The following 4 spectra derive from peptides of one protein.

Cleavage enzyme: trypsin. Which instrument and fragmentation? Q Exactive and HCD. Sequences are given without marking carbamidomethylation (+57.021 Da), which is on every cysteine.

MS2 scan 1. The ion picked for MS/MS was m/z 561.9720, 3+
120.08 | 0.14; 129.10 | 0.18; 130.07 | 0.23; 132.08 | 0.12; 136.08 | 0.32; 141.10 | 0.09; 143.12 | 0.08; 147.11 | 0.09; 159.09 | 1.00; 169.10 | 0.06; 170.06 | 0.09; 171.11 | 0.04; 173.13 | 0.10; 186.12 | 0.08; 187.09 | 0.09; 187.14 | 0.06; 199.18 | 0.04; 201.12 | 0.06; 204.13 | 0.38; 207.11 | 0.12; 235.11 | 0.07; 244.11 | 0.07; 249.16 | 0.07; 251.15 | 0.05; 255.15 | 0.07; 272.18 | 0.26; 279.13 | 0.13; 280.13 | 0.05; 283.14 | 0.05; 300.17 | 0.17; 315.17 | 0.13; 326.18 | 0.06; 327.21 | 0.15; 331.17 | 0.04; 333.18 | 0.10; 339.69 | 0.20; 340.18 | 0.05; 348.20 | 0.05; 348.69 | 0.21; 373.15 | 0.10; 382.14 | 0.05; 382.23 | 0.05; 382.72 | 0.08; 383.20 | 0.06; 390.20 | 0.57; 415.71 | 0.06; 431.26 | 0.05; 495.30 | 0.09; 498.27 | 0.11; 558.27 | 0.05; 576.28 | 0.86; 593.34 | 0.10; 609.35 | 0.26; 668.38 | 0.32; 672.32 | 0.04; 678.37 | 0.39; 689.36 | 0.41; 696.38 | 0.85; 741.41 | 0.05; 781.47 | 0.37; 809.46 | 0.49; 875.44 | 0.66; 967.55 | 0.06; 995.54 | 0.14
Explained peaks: {"129.10": "y1-H2O", "141.10": "int(PA-CO)", "143.12": "a2", "147.11": "y1", "159.09": "imm W", "169.10": "int(PA)", "171.11": "b2", "173.13": "int(SI-CO)", "186.12": "y2-H2O", "201.12": "int(SI)", "204.13": "y2", "244.11": "int(WG)", "272.18": "int(IW-CO)", "280.13": "y5-NH3²⁺", "283.14": "int(PAN)", "300.17": "int(IW)", "315.17": "y3-H2O", "327.21": "b3", "333.18": "y3", "339.69": "b7-H2O²⁺", "340.18": "b7-NH3²⁺", "348.69": "b7²⁺", "373.15": "int(WGE)", "390.20": "y4", "495.30": "b5", "498.27": "b9²⁺", "558.27": "y5-H2O", "576.28": "y5", "609.35": "b6", "668.38": "a7", "678.37": "b7-H2O", "689.36": "y6", "696.38": "b7", "781.47": "a8", "809.46": "b8", "875.44": "y7", "967.55": "a9", "995.54": "b9"}
Likeliest peptide: GLRPANSIWLWGEGK - 99%

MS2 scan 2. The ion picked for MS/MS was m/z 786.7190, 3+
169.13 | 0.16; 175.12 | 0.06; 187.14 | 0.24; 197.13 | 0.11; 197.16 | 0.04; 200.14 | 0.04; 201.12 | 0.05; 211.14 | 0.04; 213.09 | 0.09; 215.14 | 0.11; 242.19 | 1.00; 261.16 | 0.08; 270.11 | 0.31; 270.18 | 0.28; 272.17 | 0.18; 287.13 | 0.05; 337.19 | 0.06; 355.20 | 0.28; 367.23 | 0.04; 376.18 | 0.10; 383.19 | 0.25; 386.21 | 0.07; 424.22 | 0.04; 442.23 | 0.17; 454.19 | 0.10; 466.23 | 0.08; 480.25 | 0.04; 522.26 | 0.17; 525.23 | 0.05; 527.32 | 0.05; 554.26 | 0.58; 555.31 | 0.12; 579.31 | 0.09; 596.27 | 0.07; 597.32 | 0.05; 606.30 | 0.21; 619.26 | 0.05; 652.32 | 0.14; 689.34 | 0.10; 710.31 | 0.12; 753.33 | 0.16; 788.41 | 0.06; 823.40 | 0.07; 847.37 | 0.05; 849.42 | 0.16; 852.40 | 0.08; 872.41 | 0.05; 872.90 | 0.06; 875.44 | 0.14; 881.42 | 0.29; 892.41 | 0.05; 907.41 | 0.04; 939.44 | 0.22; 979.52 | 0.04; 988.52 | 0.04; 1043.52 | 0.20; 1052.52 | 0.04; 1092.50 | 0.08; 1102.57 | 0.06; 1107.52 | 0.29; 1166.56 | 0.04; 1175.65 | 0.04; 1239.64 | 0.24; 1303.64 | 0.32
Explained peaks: {"175.12": "y1", "187.14": "a2", "197.13": "b2-H2O", "215.14": "b2", "270.11": "int(PDG)", "272.17": "y2", "383.19": "int(IPDG)", "386.21": "y3", "454.19": "int(PPGSD)", "466.23": "b5-H2O", "480.25": "int(PDGIP)", "525.23": "int(PPGSDA)", "579.31": "b6-H2O", "597.32": "b6", "606.30": "y5", "689.34": "y6-CH4SO", "753.33": "y6", "788.41": "y7-CH4SO", "849.42": "y17-CH4SO²⁺", "852.40": "y7", "872.41": "y17-H2O²⁺", "872.90": "y17-NH3²⁺", "875.44": "y8-CH4SO", "881.42": "y17²⁺", "939.44": "y8", "988.52": "y9-CH4SO", "1052.52": "y9", "1102.57": "y10-CH4SO", "1166.56": "y10"}
Likeliest peptide: TIPDGIPPGSDAANLSVM(+15.99)GYNPR - 99%

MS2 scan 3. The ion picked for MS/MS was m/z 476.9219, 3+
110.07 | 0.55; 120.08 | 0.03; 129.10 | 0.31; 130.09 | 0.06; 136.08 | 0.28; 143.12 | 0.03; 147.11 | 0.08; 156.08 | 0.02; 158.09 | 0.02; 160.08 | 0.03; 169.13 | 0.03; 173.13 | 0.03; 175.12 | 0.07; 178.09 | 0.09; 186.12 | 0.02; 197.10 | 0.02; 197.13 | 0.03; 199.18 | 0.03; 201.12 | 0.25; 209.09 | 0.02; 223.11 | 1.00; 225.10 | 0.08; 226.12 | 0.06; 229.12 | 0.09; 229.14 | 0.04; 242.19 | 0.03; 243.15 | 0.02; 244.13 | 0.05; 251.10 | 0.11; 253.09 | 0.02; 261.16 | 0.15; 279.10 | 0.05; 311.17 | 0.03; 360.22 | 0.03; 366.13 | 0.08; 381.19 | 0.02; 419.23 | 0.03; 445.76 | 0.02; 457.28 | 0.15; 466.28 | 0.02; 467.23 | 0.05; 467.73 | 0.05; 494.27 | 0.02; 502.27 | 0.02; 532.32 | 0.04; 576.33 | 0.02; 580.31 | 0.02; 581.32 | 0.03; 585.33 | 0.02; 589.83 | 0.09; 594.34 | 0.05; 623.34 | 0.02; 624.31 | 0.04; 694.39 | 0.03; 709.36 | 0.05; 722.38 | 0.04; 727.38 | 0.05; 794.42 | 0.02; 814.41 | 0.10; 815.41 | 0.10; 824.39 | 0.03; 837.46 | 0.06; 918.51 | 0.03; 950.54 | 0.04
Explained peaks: {"110.07": "imm H", "129.10": "y1-H2O", "130.09": "y1-NH3", "136.08": "imm Y", "147.11": "y1", "169.13": "int(PV-CO)", "197.13": "int(PV)", "201.12": "int(DI-CO)", "223.11": "a2", "225.10": "int(DH-CO)", "229.12": "int(DI)", "229.14": "y4²⁺", "242.19": "int(LK)", "243.15": "y2-H2O", "244.13": "y2-NH3", "251.10": "b2", "253.09": "int(DH)", "261.16": "y2", "279.10": "int(YD)", "311.17": "int(PVN)", "360.22": "y3", "366.13": "b3", "381.19": "int(KDH)", "419.23": "y7²⁺", "457.28": "y4", "494.27": "int(LKDH)", "532.32": "y9²⁺", "581.32": "y10-NH3²⁺", "589.83": "y10²⁺", "594.34": "y5", "709.36": "y6", "837.46": "y7", "950.54": "y8"}
Likeliest peptide: SYDILKDHPVNK - 99%

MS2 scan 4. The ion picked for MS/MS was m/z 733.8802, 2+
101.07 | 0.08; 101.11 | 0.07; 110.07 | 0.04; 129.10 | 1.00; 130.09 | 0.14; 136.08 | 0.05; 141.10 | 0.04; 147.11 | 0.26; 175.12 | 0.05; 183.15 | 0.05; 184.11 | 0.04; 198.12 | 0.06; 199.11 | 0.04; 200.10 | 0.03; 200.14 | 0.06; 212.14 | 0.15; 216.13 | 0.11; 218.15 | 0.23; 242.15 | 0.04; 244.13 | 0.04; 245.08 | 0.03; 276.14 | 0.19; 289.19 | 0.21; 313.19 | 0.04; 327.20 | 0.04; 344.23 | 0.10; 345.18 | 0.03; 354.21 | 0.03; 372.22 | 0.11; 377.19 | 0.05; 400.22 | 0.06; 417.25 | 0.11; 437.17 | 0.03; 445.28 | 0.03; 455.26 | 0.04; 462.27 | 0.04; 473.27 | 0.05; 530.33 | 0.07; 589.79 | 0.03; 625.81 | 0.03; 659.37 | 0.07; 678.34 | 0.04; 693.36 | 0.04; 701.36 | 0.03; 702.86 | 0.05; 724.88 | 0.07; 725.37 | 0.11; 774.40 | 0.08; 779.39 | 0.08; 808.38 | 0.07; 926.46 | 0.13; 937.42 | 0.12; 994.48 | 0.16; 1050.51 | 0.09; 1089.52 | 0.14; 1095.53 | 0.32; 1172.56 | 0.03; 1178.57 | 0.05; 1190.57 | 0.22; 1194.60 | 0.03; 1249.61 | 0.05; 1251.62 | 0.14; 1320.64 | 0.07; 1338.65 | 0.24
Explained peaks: {"101.07": "imm Q", "101.11": "a1", "129.10": "y1-H2O", "130.09": "y1-NH3", "136.08": "imm Y", "147.11": "y1", "198.12": "b2-H2O", "199.11": "b2-NH3", "200.10": "int(QA)", "200.14": "y2-H2O", "216.13": "b2", "218.15": "y2", "242.15": "int(LQ)", "244.13": "int(SGV)", "245.08": "int(DE)", "289.19": "y3", "313.19": "int(LQA)", "344.23": "a4", "345.18": "int(SGVT)", "354.21": "b4-H2O", "372.22": "b4", "400.22": "y4-NH3", "417.25": "y4", "437.17": "int(TGYD)", "445.28": "a5", "455.26": "b5-H2O", "473.27": "b5", "530.33": "y5", "589.79": "b11²⁺", "659.37": "y6", "693.36": "b7", "724.88": "p-H2O²⁺", "725.37": "p-NH3²⁺", "774.40": "y7", "808.38": "b8", "937.42": "b9", "994.48": "y9", "1050.51": "b10", "1095.53": "y10", "1178.57": "b11", "1194.60": "y11", "1249.61": "b12", "1251.62": "y12", "1320.64": "b13", "1338.65": "y13"}
Likeliest peptide: KSGVTGYDELQAAK - 99%

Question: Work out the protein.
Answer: Proposed homoserine kinase (Cthe_1292, A3DEZ5, Acetivibrio thermocellus).

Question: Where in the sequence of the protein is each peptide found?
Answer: TIPDGIPPGSDAANLSVMGYNPR (47-69), SYDILKDHPVNK (195-206), GLRPANSIWLWGEGK (212-226), KSGVTGYDELQAAK (371-384).

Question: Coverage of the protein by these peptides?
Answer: 16% (64 of 402 residues).